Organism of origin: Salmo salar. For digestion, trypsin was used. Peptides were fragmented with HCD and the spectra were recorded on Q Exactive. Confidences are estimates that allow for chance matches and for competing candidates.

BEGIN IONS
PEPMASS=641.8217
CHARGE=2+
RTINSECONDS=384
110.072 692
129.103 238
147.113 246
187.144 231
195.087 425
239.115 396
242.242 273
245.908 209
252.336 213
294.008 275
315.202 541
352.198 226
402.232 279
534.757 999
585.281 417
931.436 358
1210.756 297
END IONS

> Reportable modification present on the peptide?
None.

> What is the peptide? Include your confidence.
ITHGQTGGESPAK (almost certain, 99%)

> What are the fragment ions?
110.07 -> imm(H); 129.10 -> y1-H2O+; 147.11 -> y1+; 187.14 -> a2+; 195.09 -> internal HG; 239.12 -> internal TH; 315.20 -> y3+; 352.20 -> b3+; 402.23 -> y4+; 534.76 -> y11++; 585.28 -> y12++

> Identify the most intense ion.
Ion y11++ is the peak at m/z 534.757: the last 11 residues (HGQTGGESPAK), charge 2+.

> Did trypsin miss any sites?
No missed sites.

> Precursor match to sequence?
m/z calculated: 641.8229. Resulting error: -1.9 ppm.